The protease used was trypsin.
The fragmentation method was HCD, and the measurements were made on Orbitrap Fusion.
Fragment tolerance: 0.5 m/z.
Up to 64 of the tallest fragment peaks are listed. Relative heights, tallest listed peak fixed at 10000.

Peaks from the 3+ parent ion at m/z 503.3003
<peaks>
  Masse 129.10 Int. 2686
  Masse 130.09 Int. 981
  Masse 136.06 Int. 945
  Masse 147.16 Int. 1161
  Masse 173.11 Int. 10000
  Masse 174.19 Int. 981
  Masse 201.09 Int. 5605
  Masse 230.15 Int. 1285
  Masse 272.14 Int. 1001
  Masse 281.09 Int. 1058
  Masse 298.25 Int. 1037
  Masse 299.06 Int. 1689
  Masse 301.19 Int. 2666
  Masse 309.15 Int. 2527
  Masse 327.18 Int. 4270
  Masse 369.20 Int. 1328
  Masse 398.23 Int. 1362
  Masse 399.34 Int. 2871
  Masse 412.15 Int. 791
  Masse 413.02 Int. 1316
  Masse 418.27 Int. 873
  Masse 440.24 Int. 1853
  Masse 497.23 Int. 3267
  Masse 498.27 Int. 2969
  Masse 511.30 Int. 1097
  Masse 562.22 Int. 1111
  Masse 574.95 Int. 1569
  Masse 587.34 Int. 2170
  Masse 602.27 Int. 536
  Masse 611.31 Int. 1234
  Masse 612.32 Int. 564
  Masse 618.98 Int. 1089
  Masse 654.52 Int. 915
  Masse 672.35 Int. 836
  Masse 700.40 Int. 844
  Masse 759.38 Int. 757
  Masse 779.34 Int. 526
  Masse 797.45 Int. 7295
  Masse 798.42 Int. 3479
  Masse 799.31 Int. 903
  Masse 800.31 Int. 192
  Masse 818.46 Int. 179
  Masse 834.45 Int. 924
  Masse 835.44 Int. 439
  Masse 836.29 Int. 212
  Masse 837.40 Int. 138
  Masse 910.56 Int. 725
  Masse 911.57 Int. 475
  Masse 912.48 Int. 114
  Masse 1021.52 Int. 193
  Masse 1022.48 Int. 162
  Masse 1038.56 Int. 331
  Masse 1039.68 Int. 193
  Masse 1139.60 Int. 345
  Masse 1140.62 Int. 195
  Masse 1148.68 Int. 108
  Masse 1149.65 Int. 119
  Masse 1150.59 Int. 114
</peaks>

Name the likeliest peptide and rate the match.
1) SLAPTQIPLSAKPGK | 99%

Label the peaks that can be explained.
a2 173.11
y8 797.45
b2 201.09
y8 isotope 798.42
parent-H2O+++ 497.23
y8++ 399.34
y1-H2O 129.10
y3 301.19
y6 587.34
b4 369.20
y12+++ 413.02
y1 147.16
y10-NH3++ or y10-H2O++ 511.30
y12++ 618.98
b3 272.14
y13++ 654.52
y7 700.40
b14-H2O++ 672.35
y4-NH3 412.15
y9 910.56
y9 isotope 911.57
y11 1139.60
y10 1038.56
y11 isotope 1140.62
y10 isotope 1039.68

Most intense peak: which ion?
The ion a2 gives the peak at m/z 173.11; it corresponds to the first 2 residues (SL), charge 1+, minus CO.